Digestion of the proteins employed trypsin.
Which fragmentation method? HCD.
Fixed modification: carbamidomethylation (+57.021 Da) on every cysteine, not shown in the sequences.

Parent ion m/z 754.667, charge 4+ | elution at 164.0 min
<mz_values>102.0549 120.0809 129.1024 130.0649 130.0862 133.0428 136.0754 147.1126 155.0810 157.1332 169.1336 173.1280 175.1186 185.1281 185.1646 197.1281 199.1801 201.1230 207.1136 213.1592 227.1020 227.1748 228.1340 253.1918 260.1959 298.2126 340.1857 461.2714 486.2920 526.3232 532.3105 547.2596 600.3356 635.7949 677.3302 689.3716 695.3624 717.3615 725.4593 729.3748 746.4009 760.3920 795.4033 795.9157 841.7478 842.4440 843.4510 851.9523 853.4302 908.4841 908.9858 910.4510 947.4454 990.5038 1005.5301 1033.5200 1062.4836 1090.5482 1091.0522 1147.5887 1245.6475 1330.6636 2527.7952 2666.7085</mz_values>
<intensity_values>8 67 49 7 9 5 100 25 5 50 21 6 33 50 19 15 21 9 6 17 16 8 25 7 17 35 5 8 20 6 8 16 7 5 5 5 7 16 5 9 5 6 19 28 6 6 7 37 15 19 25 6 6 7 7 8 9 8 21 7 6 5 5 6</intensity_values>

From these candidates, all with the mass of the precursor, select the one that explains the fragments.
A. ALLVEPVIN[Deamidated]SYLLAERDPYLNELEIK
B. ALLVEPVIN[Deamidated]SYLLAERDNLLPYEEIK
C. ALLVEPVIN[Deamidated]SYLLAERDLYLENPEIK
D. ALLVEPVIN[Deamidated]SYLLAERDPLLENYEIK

Candidate C.

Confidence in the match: 90%
Other possibilities: ALLVEPVINSYLLAERDLYLENPEIK picked at isotope +1 (5%)
Peaks accounted for under the best match: 102.05 = imm. E, 129.10 = y1-H2O+, 130.09 = y1-NH3+, 136.08 = imm. Y, 147.11 = y1+, 157.13 = a2+, 169.13 = internal-PV-CO, 185.13 = b2+, 185.16 = internal-LV-CO, 197.13 = internal-PV, 199.18 = internal-LL-CO, 213.16 = internal-LV, 227.10 = internal-EP, 227.17 = internal-LL, 260.20 = y2+, 298.21 = b3+, 340.19 = internal-PEI, 461.27 = internal-YLLA, 486.29 = y4+, 526.32 = b5+, 600.34 = y5+, 689.37 = y17+++, 695.36 = y11++, 729.37 = y6+, 795.40 = y13++, 843.45 = y14-NH3++, 851.95 = y14++, 908.48 = y15++, 908.99 = y15++ isotope, 1005.53 = y8+, 1091.05 = y18++, 1147.59 = y19++, 1245.65 = y21++